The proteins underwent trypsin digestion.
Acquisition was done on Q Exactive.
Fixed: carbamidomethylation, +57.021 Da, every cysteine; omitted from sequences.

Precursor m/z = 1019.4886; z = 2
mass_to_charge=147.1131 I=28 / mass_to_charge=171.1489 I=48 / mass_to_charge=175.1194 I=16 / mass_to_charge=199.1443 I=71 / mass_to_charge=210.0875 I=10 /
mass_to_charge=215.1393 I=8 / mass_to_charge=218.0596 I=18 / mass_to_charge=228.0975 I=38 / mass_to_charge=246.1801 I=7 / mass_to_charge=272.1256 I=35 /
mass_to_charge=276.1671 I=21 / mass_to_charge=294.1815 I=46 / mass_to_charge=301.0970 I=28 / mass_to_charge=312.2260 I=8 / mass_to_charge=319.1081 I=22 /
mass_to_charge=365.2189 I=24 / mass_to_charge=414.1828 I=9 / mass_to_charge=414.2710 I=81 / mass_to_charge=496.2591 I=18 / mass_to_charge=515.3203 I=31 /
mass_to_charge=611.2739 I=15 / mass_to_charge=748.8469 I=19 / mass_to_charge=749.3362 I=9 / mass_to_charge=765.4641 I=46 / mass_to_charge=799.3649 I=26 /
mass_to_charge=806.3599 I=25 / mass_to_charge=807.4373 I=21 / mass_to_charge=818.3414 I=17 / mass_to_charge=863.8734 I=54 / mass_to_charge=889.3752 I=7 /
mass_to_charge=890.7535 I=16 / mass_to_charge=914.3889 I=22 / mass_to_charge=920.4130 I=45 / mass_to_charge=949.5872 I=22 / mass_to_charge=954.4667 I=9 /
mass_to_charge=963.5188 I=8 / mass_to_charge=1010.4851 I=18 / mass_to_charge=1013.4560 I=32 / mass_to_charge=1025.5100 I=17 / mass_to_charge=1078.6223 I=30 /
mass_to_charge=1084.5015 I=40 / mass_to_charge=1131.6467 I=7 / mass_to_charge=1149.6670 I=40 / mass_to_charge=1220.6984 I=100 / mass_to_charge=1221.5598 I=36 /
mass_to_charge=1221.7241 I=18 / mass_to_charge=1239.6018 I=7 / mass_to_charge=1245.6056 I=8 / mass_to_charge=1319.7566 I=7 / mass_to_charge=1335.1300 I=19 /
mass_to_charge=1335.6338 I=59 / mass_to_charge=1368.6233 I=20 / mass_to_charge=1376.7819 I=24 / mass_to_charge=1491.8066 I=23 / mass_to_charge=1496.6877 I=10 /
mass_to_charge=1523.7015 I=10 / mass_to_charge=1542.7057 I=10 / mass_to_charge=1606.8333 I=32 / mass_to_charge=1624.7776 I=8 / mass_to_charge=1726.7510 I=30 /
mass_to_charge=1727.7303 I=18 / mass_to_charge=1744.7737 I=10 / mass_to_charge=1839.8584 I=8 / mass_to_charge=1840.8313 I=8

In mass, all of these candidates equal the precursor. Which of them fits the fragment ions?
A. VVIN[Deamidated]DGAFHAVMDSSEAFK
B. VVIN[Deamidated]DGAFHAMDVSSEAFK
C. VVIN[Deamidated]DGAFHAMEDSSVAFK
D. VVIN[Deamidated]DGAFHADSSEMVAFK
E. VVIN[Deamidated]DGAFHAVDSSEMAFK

E (VVIN[Deamidated]DGAFHAVDSSEMAFK).

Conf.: 99%
What each peak is: 147.1131 y1, 171.1489 a2, 199.1443 b2, 294.1815 y2, 312.2260 b3, 365.2189 y3, 496.2591 y4, 748.8469 y14 2+, 799.3649 y7, 806.3599 y15 2+, 863.8734 y16 2+, 914.3889 y8, 920.4130 y17 2+, 954.4667 b9, 1010.4851 precursor-H2O 2+, 1013.4560 y9, 1025.5100 b10, 1084.5015 y10, 1221.5598 y11, 1239.6018 b12, 1368.6233 y12, 1496.6877 y14, 1542.7057 b15, 1726.7510 y16, 1744.7737 b17